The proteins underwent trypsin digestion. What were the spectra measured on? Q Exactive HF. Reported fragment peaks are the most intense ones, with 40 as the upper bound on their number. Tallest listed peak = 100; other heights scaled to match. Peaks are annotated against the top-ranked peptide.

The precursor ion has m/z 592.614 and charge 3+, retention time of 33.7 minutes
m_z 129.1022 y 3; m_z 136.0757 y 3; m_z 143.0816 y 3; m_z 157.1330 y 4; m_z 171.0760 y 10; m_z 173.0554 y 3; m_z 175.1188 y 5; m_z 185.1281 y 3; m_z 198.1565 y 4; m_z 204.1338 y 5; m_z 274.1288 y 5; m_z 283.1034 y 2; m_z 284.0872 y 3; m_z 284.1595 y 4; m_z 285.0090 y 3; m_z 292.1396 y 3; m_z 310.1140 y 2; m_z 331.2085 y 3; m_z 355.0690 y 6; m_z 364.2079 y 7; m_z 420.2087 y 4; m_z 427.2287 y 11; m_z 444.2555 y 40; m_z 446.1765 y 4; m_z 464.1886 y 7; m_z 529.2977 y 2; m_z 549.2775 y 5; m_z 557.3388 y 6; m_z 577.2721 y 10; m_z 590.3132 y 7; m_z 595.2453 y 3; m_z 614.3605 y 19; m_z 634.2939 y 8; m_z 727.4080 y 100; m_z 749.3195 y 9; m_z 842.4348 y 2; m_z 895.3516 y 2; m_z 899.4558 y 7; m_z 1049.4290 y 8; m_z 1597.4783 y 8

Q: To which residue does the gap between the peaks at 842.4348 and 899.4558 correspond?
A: That is a gap of 57.0210, so it matches glycine (G) (residue mass 57.0215).

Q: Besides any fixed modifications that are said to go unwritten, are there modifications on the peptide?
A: Yes, it has oxidation on P12 and oxidation on P15.

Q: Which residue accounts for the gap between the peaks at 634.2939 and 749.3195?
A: Spacing 115.0256 -> aspartate (D), residue mass 115.0269.

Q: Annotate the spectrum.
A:
175.12 → y1+ +R
331.21 → y3+ +GV
444.26 → y4+ +P[Oxidation]
557.34 → y5+ +L
614.36 → y6+ +G
727.41 → y7+ +P[Oxidation]
364.21 → y7++
842.43 → y8+ +D
899.46 → y9+ +G
292.14 → b3+ +GPH
464.19 → b5+ +GD
577.27 → b6+ +I
634.29 → b7+ +G
749.32 → b8+ +D
1049.43 → b11+ +QGD
427.23 → y4-NH3+
274.13 → b3-H2O+
446.18 → b5-H2O+
549.28 → a6+
143.08 → internal-P[Oxidation]G-CO
171.08 → internal-P[Oxidation]G
173.06 → internal-GD
284.16 → internal-P[Oxidation]GL
310.11 → internal-HGD

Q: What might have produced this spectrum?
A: GPHGDIGDQGDP[Oxidation]GLP[Oxidation]GVR, fairly confident

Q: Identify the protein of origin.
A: Fibrillar collagen NC1 domain-containing protein (A0A3Q0KUI3), residues 461 to 478; it is shared, with other genes numbering 1.

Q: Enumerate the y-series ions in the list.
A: y1, y3, y4, y5, y6, y7, y8 and y9.

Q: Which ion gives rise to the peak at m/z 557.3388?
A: m/z 557.3388 is y5+: the last 5 residues (LPGVR), charge 1+.

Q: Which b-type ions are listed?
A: b3, b5, b6, b7, b8 and b11.